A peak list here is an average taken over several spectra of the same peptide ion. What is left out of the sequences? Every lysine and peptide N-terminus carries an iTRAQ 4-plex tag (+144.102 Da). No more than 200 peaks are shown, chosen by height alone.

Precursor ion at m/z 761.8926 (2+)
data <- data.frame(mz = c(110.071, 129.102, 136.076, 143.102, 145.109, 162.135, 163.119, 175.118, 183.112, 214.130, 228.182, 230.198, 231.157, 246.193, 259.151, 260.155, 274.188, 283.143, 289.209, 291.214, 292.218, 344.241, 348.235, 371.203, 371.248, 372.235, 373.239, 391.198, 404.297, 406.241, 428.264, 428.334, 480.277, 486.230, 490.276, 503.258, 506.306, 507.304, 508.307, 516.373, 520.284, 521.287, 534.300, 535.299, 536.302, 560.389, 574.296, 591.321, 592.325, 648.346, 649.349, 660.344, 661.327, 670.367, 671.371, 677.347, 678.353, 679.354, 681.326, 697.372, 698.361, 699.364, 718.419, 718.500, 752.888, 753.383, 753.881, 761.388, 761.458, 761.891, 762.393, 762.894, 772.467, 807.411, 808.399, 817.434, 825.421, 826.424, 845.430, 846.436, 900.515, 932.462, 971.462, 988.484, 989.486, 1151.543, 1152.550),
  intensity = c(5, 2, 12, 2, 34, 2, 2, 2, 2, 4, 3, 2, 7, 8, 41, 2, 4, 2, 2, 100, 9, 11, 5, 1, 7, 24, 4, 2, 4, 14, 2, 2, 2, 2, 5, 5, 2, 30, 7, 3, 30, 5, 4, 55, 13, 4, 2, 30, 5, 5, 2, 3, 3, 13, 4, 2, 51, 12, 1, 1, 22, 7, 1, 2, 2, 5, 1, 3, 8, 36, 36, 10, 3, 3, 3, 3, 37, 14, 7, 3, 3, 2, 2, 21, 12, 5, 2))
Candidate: NIYYFSANDK
Probability correct: 99%
Elemental formula: C65[13C]6H103N15[15N]2O20
Calculated monoisotopic mass: 1521.7707 Da
Explained intensity: 87%
Bond coverage: 9 of 9
Order not shown by the fragments: none
Peak annotations: 291.214 (y1); 535.299 (b3); 678.353 (y5); 259.151 (b1); 825.421 (y6); 762.393 (precursor++ isotope); 761.891 (precursor++); 145.109 (tag ion); 591.321 (y4); 507.304 (a3); 520.284 (y3); 372.235 (b2); 698.361 (b4); 988.484 (y7); 826.424 (y6 isotope); 406.241 (y2); 670.367 (a4); 536.302 (b3 isotope); 136.076 (Imm-Y); 989.486 (y7 isotope); 679.354 (y5 isotope); 344.241 (a2); 762.894 (precursor++ 2nd isotope); 292.218 (y1 isotope); 231.157 (a1); 508.307 (a3 isotope); 699.364 (b4 isotope); 845.430 (b5); 592.325 (y4 isotope); 503.258 (y3-NH3); 521.287 (y3 isotope); 1151.543 (y8); 753.383 (precursor-NH3++); 373.239 (b2 isotope); 671.371 (a4 isotope); 274.188 (y1-NH3); 808.399 (y6-NH3); 660.344 (y5-H2O); 807.411 (y6-H2O); 661.327 (y5-NH3); 846.436 (b5 isotope); 817.434 (a5); 971.462 (y7-NH3); 260.155 (b1 isotope); 486.230 (y7-NH3++); 1152.550 (y8 isotope); 932.462 (b6); 574.296 (y4-NH3); 752.888 (precursor-H2O++); 753.881 (precursor-NH3++ isotope)

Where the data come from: The sample derives from Plasmodium falciparum. For these spectra the fragmentation method was HCD.